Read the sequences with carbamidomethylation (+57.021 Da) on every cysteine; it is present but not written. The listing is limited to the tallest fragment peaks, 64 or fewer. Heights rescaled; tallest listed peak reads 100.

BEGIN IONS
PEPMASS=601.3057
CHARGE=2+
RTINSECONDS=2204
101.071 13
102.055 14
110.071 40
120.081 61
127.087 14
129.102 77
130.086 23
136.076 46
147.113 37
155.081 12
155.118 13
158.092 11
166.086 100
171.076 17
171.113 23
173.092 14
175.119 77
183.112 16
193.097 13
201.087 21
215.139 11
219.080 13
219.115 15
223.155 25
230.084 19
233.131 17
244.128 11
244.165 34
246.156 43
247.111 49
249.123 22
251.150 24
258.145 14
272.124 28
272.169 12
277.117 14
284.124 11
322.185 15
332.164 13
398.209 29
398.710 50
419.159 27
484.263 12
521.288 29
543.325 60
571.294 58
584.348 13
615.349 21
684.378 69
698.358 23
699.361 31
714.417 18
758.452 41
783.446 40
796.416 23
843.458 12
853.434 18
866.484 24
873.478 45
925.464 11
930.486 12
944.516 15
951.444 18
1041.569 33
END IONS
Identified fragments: 110.07 -> imm. H; 158.09 -> y1-NH3; 175.12 -> y1; 244.13 -> a3; 272.12 -> b3; 419.16 -> b4; 484.26 -> y4; 571.29 -> y5; 684.38 -> y6; 783.45 -> y7; 866.48 -> y8-CH4SO; 930.49 -> y8
Proposed peptides:
1. DGVM(ox)VLSATHR (confidence 99%)
Modifications: oxidation on M4
Formula: C49H84N16O17S
Precursor mass error: +3.9 ppm
Share of listed intensity explained: 23%
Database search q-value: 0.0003
Precursor neutral mass: 1200.597 Da
Order not fixed by the main ion series: D1-V3, A8-H10

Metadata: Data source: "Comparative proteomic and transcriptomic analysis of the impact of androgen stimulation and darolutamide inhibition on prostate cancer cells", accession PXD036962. The sample is from Homo sapiens. The protein sample was treated with trypsin for digestion. Precursors were fragmented using HCD; instrument: Q Exactive Plus.